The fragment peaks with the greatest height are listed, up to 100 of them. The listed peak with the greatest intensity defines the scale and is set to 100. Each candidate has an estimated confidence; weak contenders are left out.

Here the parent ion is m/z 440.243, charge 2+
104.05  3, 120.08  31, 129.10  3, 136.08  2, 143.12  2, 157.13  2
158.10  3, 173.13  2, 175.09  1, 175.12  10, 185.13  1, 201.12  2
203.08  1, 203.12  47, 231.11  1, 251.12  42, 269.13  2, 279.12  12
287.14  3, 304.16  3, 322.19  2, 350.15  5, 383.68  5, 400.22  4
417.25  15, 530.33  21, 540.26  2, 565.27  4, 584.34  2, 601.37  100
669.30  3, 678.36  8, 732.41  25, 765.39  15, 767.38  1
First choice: FMAIIER
Assignment confidence: 99%
Modified residues: none | Formula: C40H66N10O10S | Monoisotopic mass: 878.4684 Da | Share of listed intensity explained: 73% | Bonds covered: 6 of 6 | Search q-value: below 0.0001 | Species: Cellulophaga lytica | Observed mass: 878.471 Da | Order not fixed by the main ion series: none
Ions assigned:
104.05: imm M
120.08: imm F
157.13: internal AI-CO
175.12: y1+
185.13: internal AI
251.12: a2+
279.12: b2+
287.14: y2-NH3+
304.16: y2+
350.15: b3+
400.22: y3-NH3+
417.25: y3+
530.33: y4+
584.34: y5-NH3+
601.37: y5+
732.41: y6+

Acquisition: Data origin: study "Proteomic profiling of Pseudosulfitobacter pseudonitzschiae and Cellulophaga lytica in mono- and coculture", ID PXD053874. Species in the dataset: Cellulophaga lytica and Pseudosulfitobacter pseudonitzschiae. Recorded for this sample: material: cells from agar colonies; medium: RMAR agar (1.2% agar). Peptides were generated by digestion with trypsin. Tandem mass spectra were obtained on Orbitrap Exploris 480 by means of HCD fragmentation.